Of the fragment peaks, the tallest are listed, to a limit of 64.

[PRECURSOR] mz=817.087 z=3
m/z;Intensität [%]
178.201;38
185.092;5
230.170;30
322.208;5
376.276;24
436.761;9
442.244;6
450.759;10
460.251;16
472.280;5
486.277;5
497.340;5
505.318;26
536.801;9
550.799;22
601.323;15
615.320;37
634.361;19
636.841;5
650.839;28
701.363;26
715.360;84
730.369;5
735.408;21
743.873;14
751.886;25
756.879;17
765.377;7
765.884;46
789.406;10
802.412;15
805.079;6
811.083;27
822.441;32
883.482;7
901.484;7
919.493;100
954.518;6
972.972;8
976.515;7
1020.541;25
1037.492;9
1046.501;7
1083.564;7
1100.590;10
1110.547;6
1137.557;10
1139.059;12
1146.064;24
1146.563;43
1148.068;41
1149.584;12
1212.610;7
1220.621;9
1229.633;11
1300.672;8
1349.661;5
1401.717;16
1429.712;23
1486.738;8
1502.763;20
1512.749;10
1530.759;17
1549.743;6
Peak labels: y1 376.28, y2 505.32, y3 634.36, y4 735.41, y5 822.44, y6 919.49, y6^2+ 460.25, y7 1020.54, y8 1149.58, y9 1220.62, y10 1349.66, y12 1549.74, y16^2+ 1046.50, b3^2+ 322.21, b5^2+ 450.76, b6^2+ 486.28, b7 1100.59, b7^2+ 550.80, b8 1229.63, b8^2+ 615.32, b9 1300.67, b9^2+ 650.84, b10 1429.71, b10^2+ 715.36, b11 1530.76, b11^2+ 765.88, b15^2+ 972.97, b16^2+ 1037.49, y6-18 901.48, b2-17 497.34, b5-17 883.48, b5-17^2+ 442.24, b6-17 954.52, b7-17 1083.56, b8-17 1212.61, b11-18 1512.75, b11-18^2+ 756.88, a10 1401.72, a11 1502.76, precursor-18^3+ 811.08, internal PS 185.09, cleaved tag 230.17
Peptide candidates:
1) (tmt)-KREQEAEEAETPSTEEK(tmt), 99%
Modified residues: a TMT 6/10/11-plex tag on the N-terminus and a TMT 6/10/11-plex tag on K17
Theoretical neutral mass: 2448.2386 Da
Intensity explained: 70%
Backbone bonds with an ion: 14 of 16
Measured neutral mass: 2448.239 Da
Residues whose order the peaks leave open: R2-E3, Q4-E5

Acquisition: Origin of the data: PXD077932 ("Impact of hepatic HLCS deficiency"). Biological source: Mus musculus. Sample details: run type: fraction series; material: liver; genotype: Hlcs floxed; time: 24 h fasted; tmt mix: eGFP-injected control and iCre-injected Hlcs liver knockout; fraction: 15. The peptides result from digestion with trypsin. Measured on Orbitrap Fusion Lumos (HCD).